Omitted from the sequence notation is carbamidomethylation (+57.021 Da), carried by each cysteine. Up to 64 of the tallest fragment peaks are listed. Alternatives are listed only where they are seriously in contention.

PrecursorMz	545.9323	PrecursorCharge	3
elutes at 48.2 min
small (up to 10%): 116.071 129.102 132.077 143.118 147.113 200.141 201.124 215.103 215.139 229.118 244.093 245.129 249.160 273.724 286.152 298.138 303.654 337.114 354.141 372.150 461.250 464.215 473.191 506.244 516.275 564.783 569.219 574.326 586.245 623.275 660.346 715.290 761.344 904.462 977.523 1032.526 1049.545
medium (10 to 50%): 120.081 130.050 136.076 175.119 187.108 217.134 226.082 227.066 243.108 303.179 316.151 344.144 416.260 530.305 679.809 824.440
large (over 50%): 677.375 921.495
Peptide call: (ac)-SDVENQPFFNIQR, 0.99
Modified residues: acetylation on the N-terminus
Intensity explained: 82%
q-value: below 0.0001
Observed mass: 1634.775 Da
Annotation:
mz,ion
120.081,F immonium
130.050,b1+
175.119,y1+
187.108,internal DV-CO
201.124,internal VE-CO
215.103,internal DV
217.134,internal PF-CO
226.082,internal EN-H2O
227.066,b2-H2O+
229.118,internal VE
243.108,internal NQ
244.093,internal EN
245.129,internal PF
286.152,y2-NH3+
303.179,y2+
316.151,a3+
344.144,b3+
354.141,internal ENQ-H2O
372.150,internal ENQ
416.260,y3+
461.250,y7++
473.191,b4+
506.244,internal PFFN
530.305,y4+
569.219,b5-H2O+
660.346,y5-NH3+
677.375,y5+
715.290,b6+
824.440,y6+
904.462,y7-NH3+
921.495,y7+
1032.526,y8-NH3+
1049.545,y8+

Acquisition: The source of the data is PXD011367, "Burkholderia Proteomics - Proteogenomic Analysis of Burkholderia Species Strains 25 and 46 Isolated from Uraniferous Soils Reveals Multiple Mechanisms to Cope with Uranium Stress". Taxonomy: Burkholderia sp. H5.7(2011). The sample: strain: SRS-46; genome: SAMN08567954; material: cells; treatment: untreated (no uranium); dose: 0 µM uranium; time: 1 day; medium: 4 M medium with 0.04% yeast extract. Proteolysis was carried out with trypsin. Instrument of acquisition: Q Exactive.